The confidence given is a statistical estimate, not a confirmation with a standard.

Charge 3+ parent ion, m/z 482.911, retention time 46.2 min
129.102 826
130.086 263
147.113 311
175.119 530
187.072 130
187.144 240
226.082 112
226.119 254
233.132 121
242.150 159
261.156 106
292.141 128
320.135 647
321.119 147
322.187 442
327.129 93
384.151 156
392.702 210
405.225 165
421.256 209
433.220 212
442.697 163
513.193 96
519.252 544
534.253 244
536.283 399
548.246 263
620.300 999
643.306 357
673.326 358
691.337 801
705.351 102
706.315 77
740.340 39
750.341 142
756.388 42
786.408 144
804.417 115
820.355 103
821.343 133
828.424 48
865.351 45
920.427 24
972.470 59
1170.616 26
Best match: IQGSAGEIATSQER (prob. 90%)
Molecular formula: C58H99N19O24; Explained intensity: 38%; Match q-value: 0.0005; Protein match: NFX1-type zinc finger-containing protein 1 (ZNFX1, Q9P2E3); Position in protein: 1650-1663; Protein's organism: Homo sapiens; Measured neutral mass: 1445.711 Da; Stretches of unproven order: I1-Q2, G3-E7, S11-E13
Assignments:
175.119 y1
519.252 y4
620.300 y5
691.337 y6
804.417 y7
242.150 b2
643.306 b7
756.388 b8
673.326 y6-H2O
786.408 y7-H2O
972.470 y9-H2O

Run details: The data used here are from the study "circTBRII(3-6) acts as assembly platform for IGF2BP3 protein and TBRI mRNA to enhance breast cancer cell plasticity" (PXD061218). The sample was taken from Homo sapiens. Experimental condition: strain: MDA-MB-231; material: cell lysate; extract: RNA pull-down with biotinylated antisense probe, on-bead tryptic digest. Proteins were digested with trypsin. MS/MS on Orbitrap Exploris 480, fragmentation by HCD.